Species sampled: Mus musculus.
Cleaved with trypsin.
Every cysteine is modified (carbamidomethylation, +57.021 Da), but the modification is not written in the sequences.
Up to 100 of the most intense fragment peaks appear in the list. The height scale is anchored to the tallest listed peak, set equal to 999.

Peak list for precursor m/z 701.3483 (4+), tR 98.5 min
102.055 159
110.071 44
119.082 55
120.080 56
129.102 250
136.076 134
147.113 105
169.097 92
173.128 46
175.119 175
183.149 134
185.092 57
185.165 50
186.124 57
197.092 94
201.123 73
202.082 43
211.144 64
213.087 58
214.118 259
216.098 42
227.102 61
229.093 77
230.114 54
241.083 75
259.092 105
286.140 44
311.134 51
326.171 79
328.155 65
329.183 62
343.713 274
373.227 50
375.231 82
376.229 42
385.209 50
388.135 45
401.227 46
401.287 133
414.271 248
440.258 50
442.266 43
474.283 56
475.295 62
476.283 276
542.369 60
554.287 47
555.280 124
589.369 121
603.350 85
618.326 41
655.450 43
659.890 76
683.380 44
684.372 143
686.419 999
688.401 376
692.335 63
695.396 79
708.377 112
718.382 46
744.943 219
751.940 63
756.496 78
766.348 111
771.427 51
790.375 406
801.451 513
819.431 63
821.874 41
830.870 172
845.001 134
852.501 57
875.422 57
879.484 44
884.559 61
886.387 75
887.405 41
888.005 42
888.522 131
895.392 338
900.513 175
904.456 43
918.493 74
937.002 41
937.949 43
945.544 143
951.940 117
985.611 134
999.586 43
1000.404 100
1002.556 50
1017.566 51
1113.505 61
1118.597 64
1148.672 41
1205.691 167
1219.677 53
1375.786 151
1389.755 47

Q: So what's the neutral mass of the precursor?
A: 2801.364 Da [(m/z − 1.00728) × 4].

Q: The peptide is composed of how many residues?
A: Its length is 25 residues.

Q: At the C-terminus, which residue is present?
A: It is arginine (R).

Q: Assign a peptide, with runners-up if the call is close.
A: KMLTGSGDPKEEEEEELVDPLTTVR - high, 99%

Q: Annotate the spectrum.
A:
| m/z | ion |
|---|---|
| 102.06 | imm. E |
| 175.12 | y1 |
| 202.08 | int(GSG) |
| 326.17 | int(DPL) |
| 343.71 | y6^2 |
| 373.23 | b3 |
| 375.23 | y3 |
| 388.14 | int(EEE) |
| 401.23 | y7^2 |
| 476.28 | y4 |
| 589.37 | y5 |
| 618.33 | b6 |
| 686.42 | y6 |
| 766.35 | b14^2 |
| 790.38 | b8 |
| 801.45 | y7 |
| 821.87 | b15-18^2 |
| 830.87 | b15^2 |
| 886.39 | b16-18^2 |
| 895.39 | b16^2 |
| 900.51 | y8 |
| 951.94 | b17^2 |

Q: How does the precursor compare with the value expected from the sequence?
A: The calculated value is m/z 701.3483, and the resulting error is 0.0 ppm.

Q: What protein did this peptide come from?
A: Cytochrome b-c1 complex subunit 6, mitochondrial (Uqcrh, P99028), residues 8 to 32.

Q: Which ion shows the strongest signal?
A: The peak at m/z 686.419 comes from y6, that is, the last 6 residues (PLTTVR), charge 1+.